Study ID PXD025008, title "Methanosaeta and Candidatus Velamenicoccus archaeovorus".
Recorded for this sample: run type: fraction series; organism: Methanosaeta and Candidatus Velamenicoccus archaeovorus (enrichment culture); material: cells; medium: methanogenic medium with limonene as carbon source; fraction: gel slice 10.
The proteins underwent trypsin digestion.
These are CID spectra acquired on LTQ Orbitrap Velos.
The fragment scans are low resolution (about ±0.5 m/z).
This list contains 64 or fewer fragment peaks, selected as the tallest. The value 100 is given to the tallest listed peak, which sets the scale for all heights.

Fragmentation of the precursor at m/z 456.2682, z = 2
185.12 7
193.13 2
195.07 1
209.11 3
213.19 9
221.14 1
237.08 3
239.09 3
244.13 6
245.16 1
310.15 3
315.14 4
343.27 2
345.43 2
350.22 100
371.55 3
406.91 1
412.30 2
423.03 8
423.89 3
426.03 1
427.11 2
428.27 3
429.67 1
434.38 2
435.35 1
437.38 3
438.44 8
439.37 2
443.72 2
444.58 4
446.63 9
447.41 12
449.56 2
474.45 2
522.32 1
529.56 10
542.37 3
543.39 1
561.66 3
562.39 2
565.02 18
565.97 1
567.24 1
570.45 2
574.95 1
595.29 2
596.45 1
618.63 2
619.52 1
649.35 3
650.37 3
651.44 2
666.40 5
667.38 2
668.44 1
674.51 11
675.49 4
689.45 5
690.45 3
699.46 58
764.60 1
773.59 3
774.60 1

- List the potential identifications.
  VIPEQVAR (strong)

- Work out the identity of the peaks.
  a2 = 185.12, b2 = 213.19, b3 = 310.15, y6++ = 350.22, parent-H2O++ = 447.41, b6-NH3 = 649.35, b6 = 666.40, b6 13C = 667.38, y6 = 699.46

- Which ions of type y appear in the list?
  y6.

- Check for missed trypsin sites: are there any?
  Count: 0.

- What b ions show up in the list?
  b2, b3 and b6.

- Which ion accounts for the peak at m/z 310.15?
  m/z 310.15 represents b3, namely the first 3 residues (VIP), charge 1+.